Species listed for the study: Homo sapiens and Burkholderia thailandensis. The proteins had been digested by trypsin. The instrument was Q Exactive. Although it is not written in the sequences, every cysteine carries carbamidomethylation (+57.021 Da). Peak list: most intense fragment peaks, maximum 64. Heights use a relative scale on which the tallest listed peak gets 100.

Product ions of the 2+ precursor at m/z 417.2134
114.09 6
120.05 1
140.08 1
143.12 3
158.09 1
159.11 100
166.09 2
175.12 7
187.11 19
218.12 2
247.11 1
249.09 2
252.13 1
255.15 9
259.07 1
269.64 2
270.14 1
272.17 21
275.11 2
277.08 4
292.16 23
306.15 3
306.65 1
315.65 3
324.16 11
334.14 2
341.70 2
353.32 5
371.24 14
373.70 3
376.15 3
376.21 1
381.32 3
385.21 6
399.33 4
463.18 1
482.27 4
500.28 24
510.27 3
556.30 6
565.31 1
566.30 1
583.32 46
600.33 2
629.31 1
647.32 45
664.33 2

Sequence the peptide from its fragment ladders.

The precursor ion at m/z 417.2134 carries charge 2+, so its neutral mass is 832.412 Da.

y series from the C-terminal end, starting value H2O + H+ (19.018):
y1 175.12: +156.10 = R
y2 272.17: +97.05 = P
y3 371.24: +99.07 = V
y4 500.28: +129.04 = E
y5 647.32: +147.04 = M(+15.99)
MH+ exceeds the last y ion by 186.10, corresponding to a gap (could be S + V, in either order)

From the N-terminus, the b series, with one proton (1.007) as its origin:
b2 187.11: +186.10 = a gap (could be S + V, in either order)
b3 334.14: +147.03 = M(+15.99)
b4 463.18: +129.04 = E
From the end of the b ladder to the whole peptide (MH+, less water): 352.23 = a gap of unknown composition

That gives (186.10 Da)M[Oxidation]EVPR; these steps do not settle the rest.

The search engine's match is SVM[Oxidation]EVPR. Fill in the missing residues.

The gap of 186.10 is SV, calculated 186.100.
Calculated mass 832.411 Da; observed 832.412 Da.

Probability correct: 99%
Ions assigned: 158.09 = y1-NH3, 159.11 = a2, 175.12 = y1, 187.11 = b2, 247.11 = int VM[Oxidation], 249.09 = int M[Oxidation]E-CO, 255.15 = y2-NH3, 259.07 = int M[Oxidation]E-H2O, 272.17 = y2, 277.08 = int M[Oxidation]E, 292.16 = y5-CH4SO++, 315.65 = y5-NH3++, 324.16 = y5++, 334.14 = b3, 341.70 = y6-CH4SO++, 371.24 = y3, 373.70 = y6++, 376.15 = int VM[Oxidation]E, 385.21 = precursor-CH4SO++, 463.18 = b4, 482.27 = y4-H2O, 500.28 = y4, 583.32 = y5-CH4SO, 629.31 = y5-H2O, 647.32 = y5